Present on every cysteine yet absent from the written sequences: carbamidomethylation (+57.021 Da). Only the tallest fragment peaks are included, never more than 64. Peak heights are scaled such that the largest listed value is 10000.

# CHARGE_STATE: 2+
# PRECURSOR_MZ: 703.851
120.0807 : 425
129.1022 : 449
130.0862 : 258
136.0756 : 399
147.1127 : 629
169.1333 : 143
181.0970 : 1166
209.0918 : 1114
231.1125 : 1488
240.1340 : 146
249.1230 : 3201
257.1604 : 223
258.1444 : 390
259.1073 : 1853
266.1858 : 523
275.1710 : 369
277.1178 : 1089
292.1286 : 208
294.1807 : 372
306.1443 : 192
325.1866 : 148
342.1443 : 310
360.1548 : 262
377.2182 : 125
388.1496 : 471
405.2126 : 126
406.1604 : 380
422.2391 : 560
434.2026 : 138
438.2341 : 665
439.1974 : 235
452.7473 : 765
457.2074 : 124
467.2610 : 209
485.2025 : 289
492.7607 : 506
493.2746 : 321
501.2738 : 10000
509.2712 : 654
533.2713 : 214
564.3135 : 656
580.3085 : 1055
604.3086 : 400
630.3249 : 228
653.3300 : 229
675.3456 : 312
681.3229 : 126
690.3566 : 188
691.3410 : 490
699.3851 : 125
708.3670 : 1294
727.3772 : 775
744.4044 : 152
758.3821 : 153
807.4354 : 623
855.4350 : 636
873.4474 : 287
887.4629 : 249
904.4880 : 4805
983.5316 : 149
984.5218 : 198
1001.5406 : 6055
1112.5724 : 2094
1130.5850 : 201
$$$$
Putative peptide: EFT(fo)PPVQAAYQK 0.90
Mods: formylation on T3 | Elemental formula: C65H95N15O20 | Monoisotopic mass: 1405.6878 Da | Matched intensity: 82% | Protein match: Hemoglobin subunit beta (HBB, P68871) | Position in protein: 122-133
Annotated peaks:
147.1127: y1
275.1710: y2
438.2341: y3
509.2712: y4
580.3085: y5
708.3670: y6
807.4354: y7
904.4880: y8
452.7473: y8(2+)
1001.5406: y9
501.2738: y9(2+)
1130.5850: y10
277.1178: b2
406.1604: b3
129.1022: y1-H2O
130.0862: y1-NH3
257.1604: y2-H2O
258.1444: y2-NH3
691.3410: y6-NH3
887.4629: y8-NH3
984.5218: y9-NH3
492.7607: y9-NH3(2+)
1112.5724: y10-H2O
630.3249: y11-H2O(2+)
259.1073: b2-H2O
388.1496: b3-H2O
485.2025: b4-H2O
681.3229: b6-H2O
249.1230: a2
292.1286: internal YQ
294.1807: internal PPV
306.1443: internal AAY
325.1866: internal PVQ
422.2391: internal PPVQ
434.2026: internal QAAY
467.2610: internal PVQAA
493.2746: internal PPVQA
564.3135: internal PPVQAA
120.0807: imm(F)
136.0756: imm(Y)

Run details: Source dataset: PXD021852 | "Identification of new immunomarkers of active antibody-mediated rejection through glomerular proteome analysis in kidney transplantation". Species: Homo sapiens. Conditions of this sample: material: laser-microdissected glomeruli from FFPE kidney allograft biopsy. The sample was digested using trypsin. The data come from Orbitrap Fusion Lumos.